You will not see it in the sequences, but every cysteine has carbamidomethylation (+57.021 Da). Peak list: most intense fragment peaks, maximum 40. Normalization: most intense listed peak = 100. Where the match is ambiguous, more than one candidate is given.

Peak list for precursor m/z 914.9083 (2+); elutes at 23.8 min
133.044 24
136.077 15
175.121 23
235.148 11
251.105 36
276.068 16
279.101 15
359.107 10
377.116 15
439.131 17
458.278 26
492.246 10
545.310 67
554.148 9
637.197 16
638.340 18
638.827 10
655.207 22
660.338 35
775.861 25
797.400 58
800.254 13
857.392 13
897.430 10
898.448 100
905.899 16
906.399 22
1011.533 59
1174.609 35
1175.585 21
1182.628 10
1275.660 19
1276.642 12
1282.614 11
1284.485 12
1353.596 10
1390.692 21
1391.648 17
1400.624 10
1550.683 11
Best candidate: DYCDTYLTHDSPSVR (prob. 0.99)
Modifications: only the fixed ones
Calculated monoisotopic mass: 1827.7734 Da
Mass error: +15.7 ppm
Matched intensity: 81%
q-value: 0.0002
Protein: U1 small nuclear ribonucleoprotein C (SNRPC, P09234)
Termini: one end was not made by the enzyme
Residues whose order the peaks leave open: P12-V14
Identified fragments: 133.044 (imm(C(cam))), 136.077 (imm(Y)), 175.121 (y1), 251.105 (a2), 276.068 (int. CD), 279.101 (b2), 359.107 (int. CDT-18), 377.116 (int. CDT), 439.131 (b3), 458.278 (y4), 545.310 (y5), 637.197 (b5-18), 655.207 (b5), 660.338 (y6), 775.861 (y13^2), 797.400 (y7), 800.254 (b6-18), 857.392 (y14^2), 898.448 (y8), 905.899 (prec-18^2), 906.399 (prec-17^2), 1011.533 (y9), 1174.609 (y10), 1275.660 (y11), 1284.485 (b10), 1390.692 (y12)

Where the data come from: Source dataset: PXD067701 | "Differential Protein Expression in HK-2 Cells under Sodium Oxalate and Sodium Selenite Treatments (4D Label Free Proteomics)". The sample derives from Homo sapiens. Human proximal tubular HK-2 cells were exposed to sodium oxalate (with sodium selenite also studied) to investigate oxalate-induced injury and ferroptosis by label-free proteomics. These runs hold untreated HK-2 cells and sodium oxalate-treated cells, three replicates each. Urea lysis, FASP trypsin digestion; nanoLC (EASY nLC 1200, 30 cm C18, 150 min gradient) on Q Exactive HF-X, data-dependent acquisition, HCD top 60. Conditions of this sample: strain: HK-2; material: cells. Protein cleavage by trypsin. Peptides were fragmented with HCD.